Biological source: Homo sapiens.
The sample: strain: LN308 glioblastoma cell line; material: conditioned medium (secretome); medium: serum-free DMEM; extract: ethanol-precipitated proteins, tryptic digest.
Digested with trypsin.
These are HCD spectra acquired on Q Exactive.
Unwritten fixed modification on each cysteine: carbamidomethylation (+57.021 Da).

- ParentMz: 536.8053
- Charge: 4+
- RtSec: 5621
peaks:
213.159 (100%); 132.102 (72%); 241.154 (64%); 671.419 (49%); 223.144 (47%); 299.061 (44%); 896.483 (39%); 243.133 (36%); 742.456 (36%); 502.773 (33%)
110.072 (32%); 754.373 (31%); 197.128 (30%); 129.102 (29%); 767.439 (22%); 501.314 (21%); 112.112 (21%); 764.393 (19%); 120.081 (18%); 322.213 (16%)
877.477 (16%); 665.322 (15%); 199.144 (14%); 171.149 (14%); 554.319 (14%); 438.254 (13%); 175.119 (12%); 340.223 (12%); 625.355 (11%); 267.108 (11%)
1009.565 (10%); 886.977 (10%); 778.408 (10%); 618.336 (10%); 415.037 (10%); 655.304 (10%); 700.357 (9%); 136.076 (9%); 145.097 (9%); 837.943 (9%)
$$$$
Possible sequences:
  (+26)-ITVVDALHEIPVKKGEGAEL, 40%
Labelled peaks:
132.102	y1+
241.154	b2+
340.223	b3+
554.319	b5+
625.355	b6+
438.254	b8++
502.773	b9++
243.133	y2-H2O+
1009.565	y10-H2O+
223.144	b2-H2O+
322.213	b3-H2O+
112.112	a1+
213.159	a2+
171.149	int VV-CO
197.128	int PV
199.144	int VV
267.108	int HE
110.072	immonium H